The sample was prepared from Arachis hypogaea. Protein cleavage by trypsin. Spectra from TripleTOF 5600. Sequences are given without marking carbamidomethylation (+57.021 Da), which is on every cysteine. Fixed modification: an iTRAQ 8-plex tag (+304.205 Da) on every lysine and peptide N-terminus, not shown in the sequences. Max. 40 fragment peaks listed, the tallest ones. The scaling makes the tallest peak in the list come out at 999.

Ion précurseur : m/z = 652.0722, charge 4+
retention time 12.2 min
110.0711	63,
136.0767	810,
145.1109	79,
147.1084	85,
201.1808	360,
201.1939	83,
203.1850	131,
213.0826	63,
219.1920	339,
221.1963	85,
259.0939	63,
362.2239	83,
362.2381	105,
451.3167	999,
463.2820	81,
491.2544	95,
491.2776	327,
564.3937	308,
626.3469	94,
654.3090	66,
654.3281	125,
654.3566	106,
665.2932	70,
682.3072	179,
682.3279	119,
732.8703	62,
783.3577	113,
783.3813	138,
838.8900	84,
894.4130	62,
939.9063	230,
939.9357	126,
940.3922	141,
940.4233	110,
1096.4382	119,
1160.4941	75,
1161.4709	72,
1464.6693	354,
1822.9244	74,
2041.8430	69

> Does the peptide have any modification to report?
No modification to report.

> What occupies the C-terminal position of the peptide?
Lysine, written K.

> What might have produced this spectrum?
GEYEPSERPDPDSDYIK (99%)

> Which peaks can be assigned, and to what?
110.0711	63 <unknown>,
136.0767	810 <Imm-Y>,
145.1109	79 <unknown>,
147.1084	85 <unknown>,
201.1808	360 <unknown>,
201.1939	83 <unknown>,
203.1850	131 <unknown>,
213.0826	63 <unknown>,
219.1920	339 <unknown>,
221.1963	85 <unknown>,
259.0939	63 <unknown>,
362.2239	83 <unknown>,
362.2381	105 <b(1)>,
451.3167	999 <y(1)>,
463.2820	81 <a(2)>,
491.2544	95 <unknown>,
491.2776	327 <b(2)>,
564.3937	308 <y(2)>,
626.3469	94 <a(3)>,
654.3090	66 <unknown>,
654.3281	125 <b(3)>,
654.3566	106 <unknown>,
665.2932	70 <unknown>,
682.3072	179 <unknown>,
682.3279	119 <unknown>,
732.8703	62 <unknown>,
783.3577	113 <unknown>,
783.3813	138 <b(4)>,
838.8900	84 <b(12) 2+>,
894.4130	62 <unknown>,
939.9063	230 <b(14) 2+>,
939.9357	126 <unknown>,
940.3922	141 <unknown>,
940.4233	110 <unknown>,
1096.4382	119 <unknown>,
1160.4941	75 <unknown>,
1161.4709	72 <unknown>,
1464.6693	354 <b(10)>,
1822.9244	74 <y(13)>,
2041.8430	69 <unknown>

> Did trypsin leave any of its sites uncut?
No site was missed.

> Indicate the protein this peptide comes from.
Phospholipase D (plda2, Q2HWT8), residues 630 to 646 (shared; other genes: 1).